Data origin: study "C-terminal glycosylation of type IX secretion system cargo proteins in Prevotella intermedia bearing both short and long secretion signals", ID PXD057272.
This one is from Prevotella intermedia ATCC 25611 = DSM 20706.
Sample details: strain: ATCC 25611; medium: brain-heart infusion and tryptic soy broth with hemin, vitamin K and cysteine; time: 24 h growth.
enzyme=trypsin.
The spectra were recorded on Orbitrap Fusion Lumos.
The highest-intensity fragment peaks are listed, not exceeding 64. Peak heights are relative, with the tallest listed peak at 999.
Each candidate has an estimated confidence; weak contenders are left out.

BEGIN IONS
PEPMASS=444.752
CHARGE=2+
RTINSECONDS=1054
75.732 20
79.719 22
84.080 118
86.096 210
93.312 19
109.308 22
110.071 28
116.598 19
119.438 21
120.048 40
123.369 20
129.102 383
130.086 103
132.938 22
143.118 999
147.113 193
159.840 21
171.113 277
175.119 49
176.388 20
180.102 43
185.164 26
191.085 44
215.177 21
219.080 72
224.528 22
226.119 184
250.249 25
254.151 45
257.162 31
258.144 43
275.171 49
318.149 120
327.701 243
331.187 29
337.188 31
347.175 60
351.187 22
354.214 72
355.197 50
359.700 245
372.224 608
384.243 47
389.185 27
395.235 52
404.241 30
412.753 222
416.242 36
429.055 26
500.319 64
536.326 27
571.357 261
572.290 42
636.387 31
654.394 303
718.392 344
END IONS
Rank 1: GLM(ox)AKPQK
Match confidence: 99%
Monoisotopic mass: 887.4899 Da; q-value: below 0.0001; Measured neutral mass: 887.489 Da
Annotated peaks:
143.118,a2
372.224,y3
129.102,y1-H2O
718.392,y6
654.394,y6-CH4SO
171.113,b2
571.357,y5
359.700,y6++
327.701,y6-CH4SO++
412.753,precursor-CH4SO++
86.096,immonium L/I
147.113,y1
226.119,internal PQ
318.149,b3
84.080,immonium K-NH3
130.086,y1-NH3
219.080,internal M(ox)A
354.214,y3-H2O
500.319,y4
347.175,internal M(ox)AK
355.197,y3-NH3
275.171,y2
384.243,y7-CH4SO++
254.151,b3-CH4SO
191.085,internal M(ox)A-CO
258.144,y2-NH3
416.242,y7++
257.162,y2-H2O
389.185,b4
351.187,y6-NH3++